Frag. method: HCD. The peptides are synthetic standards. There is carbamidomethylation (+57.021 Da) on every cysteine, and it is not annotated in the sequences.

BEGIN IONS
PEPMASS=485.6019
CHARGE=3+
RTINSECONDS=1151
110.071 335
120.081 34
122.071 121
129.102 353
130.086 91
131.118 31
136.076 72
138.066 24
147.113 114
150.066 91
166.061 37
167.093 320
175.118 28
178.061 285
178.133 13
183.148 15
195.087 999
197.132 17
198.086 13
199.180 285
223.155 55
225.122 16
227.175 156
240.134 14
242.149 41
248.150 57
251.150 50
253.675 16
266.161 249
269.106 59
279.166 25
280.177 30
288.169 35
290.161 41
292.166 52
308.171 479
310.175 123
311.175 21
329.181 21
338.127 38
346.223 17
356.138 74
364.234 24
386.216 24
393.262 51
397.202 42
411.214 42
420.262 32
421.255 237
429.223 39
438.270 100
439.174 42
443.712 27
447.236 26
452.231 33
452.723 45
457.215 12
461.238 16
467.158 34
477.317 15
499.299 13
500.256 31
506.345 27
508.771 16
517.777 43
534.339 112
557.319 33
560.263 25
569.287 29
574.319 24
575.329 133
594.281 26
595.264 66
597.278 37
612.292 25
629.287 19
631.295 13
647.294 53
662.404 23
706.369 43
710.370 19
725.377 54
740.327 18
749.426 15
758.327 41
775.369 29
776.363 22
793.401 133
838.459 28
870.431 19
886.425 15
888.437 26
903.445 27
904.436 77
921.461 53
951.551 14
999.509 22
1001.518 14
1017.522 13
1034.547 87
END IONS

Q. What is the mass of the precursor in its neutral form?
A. Result 1453.784 Da; calc: (m/z − 1.00728) × 3.

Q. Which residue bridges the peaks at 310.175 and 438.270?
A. The difference is 128.095, which corresponds to lysine (K), residue mass 128.095.

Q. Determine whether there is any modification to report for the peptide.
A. The answer is no.

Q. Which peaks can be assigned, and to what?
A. 147.113: y_1 +K | 310.175: y_2 +Y | 438.270: y_3 +K | 575.329: y_4 +H | 288.169: y_4^2 | 706.369: y_5 +M | 793.401: y_6 +S | 397.202: y_6^2 | 921.461: y_7 +Q | 461.238: y_7^2 | 1034.547: y_8 +L | 517.777: y_8^2 | 574.319: y_9^2 +I | 195.087: b_2 +GH | 308.171: b_3 +I | 421.255: b_4 +I | 534.339: b_5 +L | 749.426: b_7 +QS | 1017.522: b_9 +MH | 129.102: y_1-H2O | 130.086: y_1-NH3 | 292.166: y_2-H2O | 420.262: y_3-H2O | 557.319: y_4-H2O | 903.445: y_7-H2O | 904.436: y_7-NH3 | 452.231: y_7-H2O^2 | 452.723: y_7-NH3^2 | 508.771: y_8-H2O^2 | 290.161: b_3-H2O | 999.509: b_9-H2O | 167.093: a_2 | 280.177: a_3 | 393.262: a_4 | 506.345: a_5 | 199.180: internal II-CO | 223.155: internal HI-CO | 227.175: internal II | 242.149: internal LQ | 251.150: internal HI | 266.161: internal HK | 269.106: internal MH | 329.181: internal LQS | 338.127: internal SMH-H2O | 356.138: internal SMH | 364.234: internal HII | 429.223: internal HKY | 477.317: internal HIIL | 560.263: internal MHKY | 110.071: imm. H | 136.076: imm. Y

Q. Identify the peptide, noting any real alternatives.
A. GHIILQSMHKYK
Confidence in the match: very strong, 99%
Close rivals: n/a

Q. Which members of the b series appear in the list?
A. b2, b3, b4, b5, b7 and b9.

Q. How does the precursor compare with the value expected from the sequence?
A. Calc. m/z 485.6027, error -1.7 ppm.

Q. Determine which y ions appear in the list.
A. y1, y2, y3, y4, y5, y6, y7, y8 and y9.

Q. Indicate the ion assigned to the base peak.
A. m/z 195.087 is b_2: the first 2 residues (GH), charge 1+.